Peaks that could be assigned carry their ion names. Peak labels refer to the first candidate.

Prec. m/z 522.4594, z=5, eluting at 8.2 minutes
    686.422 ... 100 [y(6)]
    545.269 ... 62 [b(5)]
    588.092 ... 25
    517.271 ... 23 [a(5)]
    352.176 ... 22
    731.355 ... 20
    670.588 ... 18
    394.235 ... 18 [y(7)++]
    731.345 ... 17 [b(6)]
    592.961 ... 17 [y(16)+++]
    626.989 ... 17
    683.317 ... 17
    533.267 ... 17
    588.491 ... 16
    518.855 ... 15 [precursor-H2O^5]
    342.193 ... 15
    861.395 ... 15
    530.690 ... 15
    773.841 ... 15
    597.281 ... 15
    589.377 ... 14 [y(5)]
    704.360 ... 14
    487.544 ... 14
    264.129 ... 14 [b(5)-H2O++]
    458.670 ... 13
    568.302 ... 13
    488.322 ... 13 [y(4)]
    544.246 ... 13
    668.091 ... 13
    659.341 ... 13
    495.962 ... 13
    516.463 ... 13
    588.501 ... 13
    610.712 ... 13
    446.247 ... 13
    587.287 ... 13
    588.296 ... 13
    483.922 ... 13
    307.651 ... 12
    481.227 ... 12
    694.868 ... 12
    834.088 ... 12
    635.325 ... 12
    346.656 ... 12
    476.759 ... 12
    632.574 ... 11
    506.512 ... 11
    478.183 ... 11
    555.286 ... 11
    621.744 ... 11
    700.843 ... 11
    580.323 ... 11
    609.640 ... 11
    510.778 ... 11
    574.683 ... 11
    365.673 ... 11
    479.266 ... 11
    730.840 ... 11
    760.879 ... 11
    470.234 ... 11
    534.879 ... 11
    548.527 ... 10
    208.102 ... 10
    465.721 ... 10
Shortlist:
1) STREAWTDGRQSTESETPTKNVK (probable)
Modified residues: none; Molecular formula: C107H174N34O42; Precursor mass error: +3.1 ppm; Intensity explained: 29%; Backbone bonds with an ion: 7 of 22; Protein: GRB2-associated-binding protein 1 (Gab1, Q9QYY0); Location: 673-695; Protein's organism: Mus musculus; Neutral mass: 2607.261 Da

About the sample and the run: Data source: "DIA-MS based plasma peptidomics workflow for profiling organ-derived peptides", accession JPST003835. The sample comes from Mus musculus. The sample: material: hippocampus; extract: endogenous peptide extract. No protease was used to prepare these peptides. MS/MS acquired on timsTOF HT.